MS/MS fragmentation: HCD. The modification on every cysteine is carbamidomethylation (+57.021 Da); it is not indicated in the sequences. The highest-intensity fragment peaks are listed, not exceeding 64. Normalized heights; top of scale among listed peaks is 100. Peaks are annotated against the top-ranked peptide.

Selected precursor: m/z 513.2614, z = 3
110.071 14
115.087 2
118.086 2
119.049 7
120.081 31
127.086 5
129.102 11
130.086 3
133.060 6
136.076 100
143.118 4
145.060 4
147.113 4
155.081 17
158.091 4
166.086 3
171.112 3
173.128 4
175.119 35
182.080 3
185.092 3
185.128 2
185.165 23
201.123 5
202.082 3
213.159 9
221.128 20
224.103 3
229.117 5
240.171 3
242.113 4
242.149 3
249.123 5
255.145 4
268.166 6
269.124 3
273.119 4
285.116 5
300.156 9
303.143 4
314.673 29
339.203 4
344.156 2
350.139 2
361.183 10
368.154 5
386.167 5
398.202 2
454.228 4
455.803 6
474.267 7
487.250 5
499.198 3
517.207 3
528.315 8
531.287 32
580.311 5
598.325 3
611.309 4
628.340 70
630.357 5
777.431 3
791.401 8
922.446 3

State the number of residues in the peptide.
Its length is 15 residues.

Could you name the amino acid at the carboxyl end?
Arginine, R.

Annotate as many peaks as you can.
m/z 175.119: y1 +R
m/z 361.183: y3 +AD
m/z 474.267: y4 +I
m/z 531.287: y5 +G
m/z 628.340: y6 +P
m/z 314.673: y6(2+)
m/z 791.401: y7 +Y
m/z 922.446: y8 +M
m/z 213.159: b2 +VL
m/z 158.091: y1-NH3
m/z 273.119: y2-NH3
m/z 344.156: y3-NH3
m/z 611.309: y6-NH3
m/z 339.203: b4-H2O
m/z 185.165: a2
m/z 127.086: PG-CO internal
m/z 143.118: GI-CO internal
m/z 145.060: SG internal
m/z 155.081: PG internal
m/z 171.112: GI internal
m/z 173.128: LS-CO internal
m/z 185.128: IA internal
m/z 201.123: LS internal
m/z 202.082: SGG internal
m/z 242.149: GIA internal
m/z 268.166: PGI internal
m/z 300.156: IAD internal
m/z 454.228: PGIAD internal
m/z 136.076: immonium Y

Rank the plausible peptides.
{"VLSGGTTMYPGIADR": 0.99}

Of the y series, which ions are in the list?
y1, y3, y4, y5, y6, y7 and y8.